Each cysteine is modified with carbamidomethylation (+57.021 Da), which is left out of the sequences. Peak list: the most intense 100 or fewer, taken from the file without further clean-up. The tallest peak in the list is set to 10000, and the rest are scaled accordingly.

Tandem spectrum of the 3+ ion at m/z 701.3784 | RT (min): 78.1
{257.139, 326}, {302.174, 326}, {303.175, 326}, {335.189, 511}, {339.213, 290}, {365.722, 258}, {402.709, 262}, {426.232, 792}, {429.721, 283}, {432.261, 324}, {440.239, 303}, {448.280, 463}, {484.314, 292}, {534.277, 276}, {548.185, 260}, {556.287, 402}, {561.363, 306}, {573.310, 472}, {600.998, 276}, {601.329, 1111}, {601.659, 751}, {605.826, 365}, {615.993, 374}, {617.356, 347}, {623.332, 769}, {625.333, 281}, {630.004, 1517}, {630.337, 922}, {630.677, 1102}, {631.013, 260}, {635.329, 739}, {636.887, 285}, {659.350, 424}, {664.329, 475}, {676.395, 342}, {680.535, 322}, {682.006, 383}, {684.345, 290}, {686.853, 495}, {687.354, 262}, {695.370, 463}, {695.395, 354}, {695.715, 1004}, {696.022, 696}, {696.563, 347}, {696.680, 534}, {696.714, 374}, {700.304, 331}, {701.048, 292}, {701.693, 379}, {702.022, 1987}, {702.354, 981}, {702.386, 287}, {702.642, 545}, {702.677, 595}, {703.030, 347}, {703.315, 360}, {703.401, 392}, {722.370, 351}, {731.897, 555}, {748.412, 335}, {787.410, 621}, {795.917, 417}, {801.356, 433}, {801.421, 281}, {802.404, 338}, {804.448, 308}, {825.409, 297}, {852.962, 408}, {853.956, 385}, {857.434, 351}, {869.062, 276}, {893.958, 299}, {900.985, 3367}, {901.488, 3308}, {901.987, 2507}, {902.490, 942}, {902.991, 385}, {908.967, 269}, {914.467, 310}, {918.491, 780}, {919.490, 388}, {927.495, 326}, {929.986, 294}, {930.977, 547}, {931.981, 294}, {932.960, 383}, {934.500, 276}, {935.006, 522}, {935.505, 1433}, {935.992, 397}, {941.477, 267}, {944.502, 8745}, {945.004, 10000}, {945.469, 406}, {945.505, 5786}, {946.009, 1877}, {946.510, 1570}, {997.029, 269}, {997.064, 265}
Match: TLSPIQFHFINQDLLSTK
Conf.: very high
PTMs: none
Monoisotopic mass: 2101.1208 Da
Precursor mass error: -3.5 ppm
Intensity explained: 61%
Bonds covered: 10 of 17
Order taken from the database: T1-L2, P4-I5, F7-I10, S16-K18
Fragment assignments:
y16++ M+1: 945.00
y16++: 944.50
y16++ M+2: 945.51
y15++: 900.99
y15++ M+1: 901.49
y15++ M+2: 901.99
y16++ M+3: 946.01
y16+++: 630.00
y16-H2O++: 935.51
precursor-NH3+++: 695.72
y15++ M+3: 902.49
y16+++ M+1: 630.34
y8: 918.49
b6-NH3: 623.33
y7-NH3: 787.41
y12++: 731.90
y3: 335.19
y4: 448.28
precursor-H2O+++: 695.37
y6-NH3: 659.35
y13++: 795.92
y16-NH3++: 935.99
y8 M+1: 919.49
y6: 676.40
b3: 302.17
y7: 804.45
y5: 561.36
y15+++: 601.00

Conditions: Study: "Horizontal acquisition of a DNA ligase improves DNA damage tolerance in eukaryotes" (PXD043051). The sample was obtained from Adineta vaga. Sample conditions: material: whole animal soluble protein extract. Protein digestion was performed with trypsin. The measurements were made on timsTOF Pro.